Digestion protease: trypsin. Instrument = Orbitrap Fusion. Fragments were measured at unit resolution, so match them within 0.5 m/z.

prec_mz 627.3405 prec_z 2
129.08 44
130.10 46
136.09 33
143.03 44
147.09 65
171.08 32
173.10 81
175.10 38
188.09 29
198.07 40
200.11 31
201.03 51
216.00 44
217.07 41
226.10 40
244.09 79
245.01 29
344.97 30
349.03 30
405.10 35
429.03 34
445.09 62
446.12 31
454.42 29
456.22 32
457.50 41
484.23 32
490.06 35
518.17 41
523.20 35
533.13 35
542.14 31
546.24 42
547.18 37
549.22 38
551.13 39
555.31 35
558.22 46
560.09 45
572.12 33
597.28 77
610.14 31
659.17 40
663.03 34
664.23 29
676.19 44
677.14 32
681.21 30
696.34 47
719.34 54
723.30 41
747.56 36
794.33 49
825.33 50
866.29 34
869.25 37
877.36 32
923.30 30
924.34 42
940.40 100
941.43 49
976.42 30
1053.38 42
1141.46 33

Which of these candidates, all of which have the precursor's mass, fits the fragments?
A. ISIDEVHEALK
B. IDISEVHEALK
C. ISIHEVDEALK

ISIDEVHEALK, labeled A. For the b and y ions, the match counts are 12 for A, 9 for B and 6 for C.

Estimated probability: 98%
Matched peaks: 129.08 y1-18 | 147.09 y1 | 173.10 a2 | 201.03 b2 | 429.03 b4 | 558.22 b5 | 597.28 y5 | 696.34 y6 | 794.33 b7 | 825.33 y7 | 923.30 b8 | 940.40 y8 | 941.43 y8 isotope | 976.42 b9-18 | 1053.38 y9